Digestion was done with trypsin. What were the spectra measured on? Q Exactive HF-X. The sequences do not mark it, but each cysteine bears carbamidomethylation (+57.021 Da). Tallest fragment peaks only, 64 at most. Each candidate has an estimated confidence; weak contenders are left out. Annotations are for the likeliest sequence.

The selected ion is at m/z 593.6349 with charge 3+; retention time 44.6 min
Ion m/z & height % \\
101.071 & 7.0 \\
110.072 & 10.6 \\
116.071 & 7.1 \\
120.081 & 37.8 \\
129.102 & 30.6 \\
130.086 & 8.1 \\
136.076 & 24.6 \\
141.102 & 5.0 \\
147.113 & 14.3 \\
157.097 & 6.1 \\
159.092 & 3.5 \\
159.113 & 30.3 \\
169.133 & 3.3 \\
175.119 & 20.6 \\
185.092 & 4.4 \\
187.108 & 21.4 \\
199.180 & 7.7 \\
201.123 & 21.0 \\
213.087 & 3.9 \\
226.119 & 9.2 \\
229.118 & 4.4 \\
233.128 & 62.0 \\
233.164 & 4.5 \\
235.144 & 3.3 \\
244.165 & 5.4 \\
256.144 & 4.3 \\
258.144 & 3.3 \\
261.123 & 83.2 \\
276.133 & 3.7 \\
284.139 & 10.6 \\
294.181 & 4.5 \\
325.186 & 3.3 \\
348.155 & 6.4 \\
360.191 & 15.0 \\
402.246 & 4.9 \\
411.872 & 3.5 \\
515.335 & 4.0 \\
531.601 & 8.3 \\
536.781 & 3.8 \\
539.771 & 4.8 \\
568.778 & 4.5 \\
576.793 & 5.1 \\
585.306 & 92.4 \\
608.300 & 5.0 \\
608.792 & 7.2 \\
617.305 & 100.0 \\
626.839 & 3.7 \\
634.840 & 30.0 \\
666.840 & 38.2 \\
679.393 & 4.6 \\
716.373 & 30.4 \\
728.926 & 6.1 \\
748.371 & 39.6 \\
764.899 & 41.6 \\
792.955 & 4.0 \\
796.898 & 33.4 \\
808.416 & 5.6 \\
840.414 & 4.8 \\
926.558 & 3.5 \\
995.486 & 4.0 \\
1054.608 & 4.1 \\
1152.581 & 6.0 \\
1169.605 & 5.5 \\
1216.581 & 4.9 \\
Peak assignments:
617.305	y9++
585.306	y9-CH4SO++
764.899	y12-CH4SO++
748.371	y11++
666.840	y10++
796.898	y12++
716.373	y11-CH4SO++
159.113	a2+
634.840	y10-CH4SO++
136.076	immonium Y
187.108	b2+
175.119	y1+
360.191	int. PYV
531.601	y12+++
608.792	y9-NH3++
348.155	int. SPY
808.416	y13-CH4SO++
1169.605	y9-CH4SO+
608.300	y9-H2O++
1216.581	y9-NH3+
840.414	y13++
568.778	y8++
536.781	y8-CH4SO++
159.092	immonium W
Possible identities:
* VSPYVPWIEETM[Oxidation]RR	0.99
Chemical formula: C80H123N21O23S; Monoisotopic mass: 1777.8821 Da; Explained intensity: 57%; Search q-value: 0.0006; Precursor neutral mass: 1777.883 Da; Stretches of unproven order: W7-R13